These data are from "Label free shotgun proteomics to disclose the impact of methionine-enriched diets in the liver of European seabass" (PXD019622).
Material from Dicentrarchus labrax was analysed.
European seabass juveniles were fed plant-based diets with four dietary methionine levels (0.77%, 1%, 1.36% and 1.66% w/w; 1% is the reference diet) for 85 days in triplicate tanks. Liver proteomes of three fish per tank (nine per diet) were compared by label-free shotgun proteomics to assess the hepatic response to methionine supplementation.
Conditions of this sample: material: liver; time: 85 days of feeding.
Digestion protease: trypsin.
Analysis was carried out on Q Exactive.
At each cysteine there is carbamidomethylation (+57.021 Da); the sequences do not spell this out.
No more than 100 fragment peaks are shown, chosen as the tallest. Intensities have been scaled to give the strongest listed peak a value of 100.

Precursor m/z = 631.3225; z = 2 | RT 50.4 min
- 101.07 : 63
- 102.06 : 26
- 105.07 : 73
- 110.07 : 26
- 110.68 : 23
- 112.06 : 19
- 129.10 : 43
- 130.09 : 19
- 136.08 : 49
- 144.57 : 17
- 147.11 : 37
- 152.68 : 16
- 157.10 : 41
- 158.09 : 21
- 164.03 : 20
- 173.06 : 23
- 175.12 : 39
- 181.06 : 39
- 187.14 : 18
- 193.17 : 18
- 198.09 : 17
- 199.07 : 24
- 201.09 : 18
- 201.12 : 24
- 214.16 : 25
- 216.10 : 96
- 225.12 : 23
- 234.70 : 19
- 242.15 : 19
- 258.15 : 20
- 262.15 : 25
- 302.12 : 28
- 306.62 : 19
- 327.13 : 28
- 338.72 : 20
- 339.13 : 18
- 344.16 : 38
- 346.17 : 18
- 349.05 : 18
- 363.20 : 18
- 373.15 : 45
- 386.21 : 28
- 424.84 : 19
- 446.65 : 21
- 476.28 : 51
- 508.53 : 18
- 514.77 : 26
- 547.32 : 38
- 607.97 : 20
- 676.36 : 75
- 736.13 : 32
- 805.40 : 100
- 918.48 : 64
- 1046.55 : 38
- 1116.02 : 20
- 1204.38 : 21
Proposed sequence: SQQLEEALTSR (firm, 99%)
Modified residues: none
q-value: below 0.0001
Peak labels:
101.07 immonium Q
102.06 immonium E
158.09 y1-NH3
175.12 y1
198.09 b2-H2O
199.07 b2-NH3
201.09 internal EA
214.16 internal QL-CO
216.10 b2
242.15 internal QL
262.15 y2
327.13 b3-NH3
344.16 b3
346.17 y3-NH3
363.20 y3
476.28 y4
514.77 y9-H2O²⁺
547.32 y5
676.36 y6
805.40 y7
918.48 y8
1046.55 y9